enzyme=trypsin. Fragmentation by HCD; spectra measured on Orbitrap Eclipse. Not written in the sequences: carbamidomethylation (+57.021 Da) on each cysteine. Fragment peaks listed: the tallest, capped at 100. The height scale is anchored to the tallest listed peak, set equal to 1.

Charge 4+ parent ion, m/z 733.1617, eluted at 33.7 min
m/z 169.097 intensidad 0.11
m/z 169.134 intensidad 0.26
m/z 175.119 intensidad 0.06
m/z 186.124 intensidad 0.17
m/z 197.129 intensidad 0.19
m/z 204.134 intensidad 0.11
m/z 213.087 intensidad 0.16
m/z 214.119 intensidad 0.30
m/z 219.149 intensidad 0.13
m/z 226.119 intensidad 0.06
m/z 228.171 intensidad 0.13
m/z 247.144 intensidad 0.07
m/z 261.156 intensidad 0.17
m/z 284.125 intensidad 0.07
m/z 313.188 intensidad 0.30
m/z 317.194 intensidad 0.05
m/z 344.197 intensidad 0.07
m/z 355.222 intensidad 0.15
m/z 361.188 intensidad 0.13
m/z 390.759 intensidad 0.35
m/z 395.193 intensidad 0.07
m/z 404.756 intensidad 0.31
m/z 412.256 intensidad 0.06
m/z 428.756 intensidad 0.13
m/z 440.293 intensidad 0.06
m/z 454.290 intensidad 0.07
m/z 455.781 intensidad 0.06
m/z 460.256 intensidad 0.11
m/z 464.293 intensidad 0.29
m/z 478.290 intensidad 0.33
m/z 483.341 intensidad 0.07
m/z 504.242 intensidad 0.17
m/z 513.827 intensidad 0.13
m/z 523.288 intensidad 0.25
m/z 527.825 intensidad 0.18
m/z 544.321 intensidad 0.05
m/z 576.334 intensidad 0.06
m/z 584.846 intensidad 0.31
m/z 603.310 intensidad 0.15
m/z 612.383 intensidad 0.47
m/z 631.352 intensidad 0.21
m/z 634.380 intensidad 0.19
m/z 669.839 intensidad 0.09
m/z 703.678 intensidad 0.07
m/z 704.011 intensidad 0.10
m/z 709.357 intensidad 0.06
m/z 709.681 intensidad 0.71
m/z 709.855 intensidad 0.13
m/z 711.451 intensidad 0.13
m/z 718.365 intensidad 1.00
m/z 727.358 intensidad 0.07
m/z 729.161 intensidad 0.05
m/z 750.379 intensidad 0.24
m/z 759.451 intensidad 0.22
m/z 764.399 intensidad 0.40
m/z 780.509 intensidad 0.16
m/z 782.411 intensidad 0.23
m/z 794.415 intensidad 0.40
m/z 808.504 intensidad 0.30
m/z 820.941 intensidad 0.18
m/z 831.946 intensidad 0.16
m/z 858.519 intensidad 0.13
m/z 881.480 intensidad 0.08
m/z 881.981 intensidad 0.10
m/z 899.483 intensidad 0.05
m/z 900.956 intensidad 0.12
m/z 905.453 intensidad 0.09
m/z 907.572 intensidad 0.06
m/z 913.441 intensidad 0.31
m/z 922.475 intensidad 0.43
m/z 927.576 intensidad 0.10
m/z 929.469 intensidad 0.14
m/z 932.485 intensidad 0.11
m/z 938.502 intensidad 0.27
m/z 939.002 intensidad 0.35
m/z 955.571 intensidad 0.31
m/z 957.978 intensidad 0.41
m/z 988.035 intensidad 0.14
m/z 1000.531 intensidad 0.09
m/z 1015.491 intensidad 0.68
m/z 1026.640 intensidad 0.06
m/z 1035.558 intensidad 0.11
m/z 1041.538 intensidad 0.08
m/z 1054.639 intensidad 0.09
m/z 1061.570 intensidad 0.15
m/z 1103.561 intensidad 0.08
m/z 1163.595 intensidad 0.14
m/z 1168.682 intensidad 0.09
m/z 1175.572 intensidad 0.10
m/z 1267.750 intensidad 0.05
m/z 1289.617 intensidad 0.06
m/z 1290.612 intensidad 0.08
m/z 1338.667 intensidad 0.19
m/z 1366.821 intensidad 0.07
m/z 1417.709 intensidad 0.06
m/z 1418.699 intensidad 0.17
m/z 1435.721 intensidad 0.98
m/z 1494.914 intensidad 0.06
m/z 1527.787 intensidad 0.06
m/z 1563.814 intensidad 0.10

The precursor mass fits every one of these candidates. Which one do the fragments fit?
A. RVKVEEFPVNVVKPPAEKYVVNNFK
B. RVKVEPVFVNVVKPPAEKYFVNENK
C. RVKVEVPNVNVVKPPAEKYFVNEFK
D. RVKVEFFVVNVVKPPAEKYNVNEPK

Selected: B, RVKVEPVFVNVVKPPAEKYFVNENK.

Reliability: very high, 99%
Ions assigned: {"169.097": "internal-PA", "169.134": "internal-PV-CO", "186.124": "internal-VN-CO", "197.129": "internal-PV", "214.119": "internal-VN", "219.149": "internal-VF-CO", "228.171": "internal-VK", "247.144": "internal-VF", "261.156": "y2", "313.188": "internal-VNV", "344.197": "internal-PVF", "355.222": "b6²⁺", "361.188": "internal-FVN", "395.193": "internal-PPAE", "404.756": "b7²⁺", "412.256": "internal-VNVV", "460.256": "internal-VFVN", "478.290": "b8²⁺", "483.341": "b4", "504.242": "y4", "523.288": "internal-PPAEK", "527.825": "b9²⁺", "576.334": "b10-NH3²⁺", "584.846": "b10²⁺", "603.310": "y5", "612.383": "b5", "634.380": "b11²⁺", "669.839": "y11²⁺", "709.357": "y12-H2O²⁺", "709.855": "y12-NH3²⁺", "718.365": "y12²⁺", "750.379": "y6", "780.509": "a7", "782.411": "y13²⁺", "808.504": "b7", "831.946": "y14²⁺", "881.480": "y15²⁺", "881.981": "y15²⁺ 13C", "913.441": "y7", "927.576": "a8", "938.502": "y16²⁺", "939.002": "y16²⁺ 13C", "955.571": "b8", "988.035": "y17²⁺", "1026.640": "a9", "1041.538": "y8", "1054.639": "b9", "1061.570": "y18²⁺", "1168.682": "b10", "1267.750": "b11", "1338.667": "y11", "1366.821": "b12", "1417.709": "y12-H2O", "1418.699": "y12-NH3", "1435.721": "y12", "1494.914": "b13", "1563.814": "y13"}